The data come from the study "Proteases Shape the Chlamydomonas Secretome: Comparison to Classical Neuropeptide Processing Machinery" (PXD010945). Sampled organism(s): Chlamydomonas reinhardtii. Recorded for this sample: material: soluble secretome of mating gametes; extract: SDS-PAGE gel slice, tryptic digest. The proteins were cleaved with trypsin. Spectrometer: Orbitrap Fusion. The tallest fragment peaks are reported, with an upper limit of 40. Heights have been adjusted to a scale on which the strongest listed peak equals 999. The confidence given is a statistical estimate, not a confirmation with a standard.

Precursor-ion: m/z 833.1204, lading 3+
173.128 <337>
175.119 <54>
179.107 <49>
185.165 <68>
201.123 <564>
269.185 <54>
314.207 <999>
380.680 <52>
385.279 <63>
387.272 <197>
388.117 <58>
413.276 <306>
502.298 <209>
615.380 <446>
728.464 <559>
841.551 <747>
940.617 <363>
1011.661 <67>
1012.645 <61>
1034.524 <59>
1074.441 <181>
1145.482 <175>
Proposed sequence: TVLVPIGNGTEEM[Oxidation]EAVIIIDVLR
How sure: very high, 99%
Close rivals: nothing close
Molecular formula: C110H189N27O36S
Theoretical neutral mass: 2496.3509 Da
Matched intensity: 88%
Cleavages seen: 11 of 22
Protein match: DJ-1/PfpI domain-containing protein (CHLRE_01g056331v5, A0A2K3E8F4)
Position in protein: 12-34
Protein's organism: Chlamydomonas reinhardtii
Precursor neutral mass: 2496.339 Da
Interpreted peaks: 175.119 (y1 +R), 387.272 (y3 +VL), 502.298 (y4 +D), 615.380 (y5 +I), 728.464 (y6 +I), 841.551 (y7 +I), 940.617 (y8 +V), 1011.661 (y9 +A), 201.123 (b2 +TV), 314.207 (b3 +L), 413.276 (b4 +V), 1034.524 (y19-NH3²⁺), 173.128 (a2), 385.279 (a4)